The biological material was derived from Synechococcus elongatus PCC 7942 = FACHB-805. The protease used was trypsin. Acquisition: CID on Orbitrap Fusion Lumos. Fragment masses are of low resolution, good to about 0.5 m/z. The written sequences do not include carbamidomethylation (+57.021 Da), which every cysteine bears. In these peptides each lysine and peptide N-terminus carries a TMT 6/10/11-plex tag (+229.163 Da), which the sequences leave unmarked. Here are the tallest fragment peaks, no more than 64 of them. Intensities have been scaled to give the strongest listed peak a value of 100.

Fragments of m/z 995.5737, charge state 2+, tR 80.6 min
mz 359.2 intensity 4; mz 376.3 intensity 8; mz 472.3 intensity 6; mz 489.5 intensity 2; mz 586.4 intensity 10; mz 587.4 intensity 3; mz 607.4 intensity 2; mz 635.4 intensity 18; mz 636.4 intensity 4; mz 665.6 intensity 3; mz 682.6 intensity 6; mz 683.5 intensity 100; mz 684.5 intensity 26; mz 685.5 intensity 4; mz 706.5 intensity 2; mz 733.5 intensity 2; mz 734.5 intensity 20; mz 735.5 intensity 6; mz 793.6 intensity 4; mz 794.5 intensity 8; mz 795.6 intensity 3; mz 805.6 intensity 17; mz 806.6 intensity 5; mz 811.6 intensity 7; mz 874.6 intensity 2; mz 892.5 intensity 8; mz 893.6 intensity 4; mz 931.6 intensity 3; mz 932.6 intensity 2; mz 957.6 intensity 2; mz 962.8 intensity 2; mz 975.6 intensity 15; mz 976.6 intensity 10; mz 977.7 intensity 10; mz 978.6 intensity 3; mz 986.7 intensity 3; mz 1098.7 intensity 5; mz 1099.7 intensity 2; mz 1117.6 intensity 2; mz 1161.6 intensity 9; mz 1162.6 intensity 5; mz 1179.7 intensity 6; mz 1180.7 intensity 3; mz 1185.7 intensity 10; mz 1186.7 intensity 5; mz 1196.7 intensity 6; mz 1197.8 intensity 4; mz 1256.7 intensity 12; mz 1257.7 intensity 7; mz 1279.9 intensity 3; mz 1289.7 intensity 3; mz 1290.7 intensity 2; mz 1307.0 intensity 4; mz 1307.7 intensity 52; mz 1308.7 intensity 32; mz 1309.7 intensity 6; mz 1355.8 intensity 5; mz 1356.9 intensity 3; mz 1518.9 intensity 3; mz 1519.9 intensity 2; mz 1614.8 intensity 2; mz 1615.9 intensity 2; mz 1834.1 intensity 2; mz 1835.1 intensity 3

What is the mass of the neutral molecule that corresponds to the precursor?
1989.133 Da. Working: subtract the proton mass 1.00728 from the m/z, then multiply by 2.

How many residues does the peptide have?
It contains 13 residues.

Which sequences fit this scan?
#1 ELYVASTWQPPIK, 99%

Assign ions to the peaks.
b1+ 359.2 | y1+ 376.3 | b2+ 472.3 | y2+ 489.5 | y3+ 586.4 | y3+ 13C 587.4 | a3+ 607.4 | b3+ 635.4 | b3+ 13C 636.4 | y4-H2O+ 665.6 | y4+ 683.5 | y4+ 13C 684.5 | a4+ 706.5 | b4+ 734.5 | b4+ 13C 735.5 | y5-H2O+ 793.6 | y5-NH3+ 794.5 | y5-NH3+ 13C 795.6 | b5+ 805.6 | b5+ 13C 806.6 | y5+ 811.6 | b6-H2O+ 874.6 | b6+ 892.5 | b6+ 13C 893.6 | b7-H2O+ 975.6 | b7-H2O+ 13C 976.6 | prec-H2O++ 986.7 | y7+ 1098.7 | y7+ 13C 1099.7 | b8-H2O+ 1161.6 | b8-H2O+ 13C 1162.6 | b8+ 1179.7 | b8+ 13C 1180.7 | y8+ 1185.7 | y8+ 13C 1186.7 | y9+ 1256.7 | y9+ 13C 1257.7 | b9-H2O+ 1289.7 | b9+ 1307.7 | b9+ 13C 1308.7 | y10+ 1355.8 | y10+ 13C 1356.9 | y11+ 1518.9 | y11+ 13C 1519.9 | b12+ 1614.8 | b12+ 13C 1615.9

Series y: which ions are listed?
y1, y2, y3, y4, y5, y7, y8, y9, y10 and y11.

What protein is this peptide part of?
Aspartate--tRNA(Asp/Asn) ligase (aspS, Q31NM6), residues 584 to 596; the same sequence is also encoded elsewhere (other genes: 1).

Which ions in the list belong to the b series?
b1, b2, b3, b4, b5, b6, b8, b9 and b12.

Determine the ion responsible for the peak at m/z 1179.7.
m/z 1179.7 is assigned as b8+, that is, the first 8 residues (ELYVASTW), charge 1+.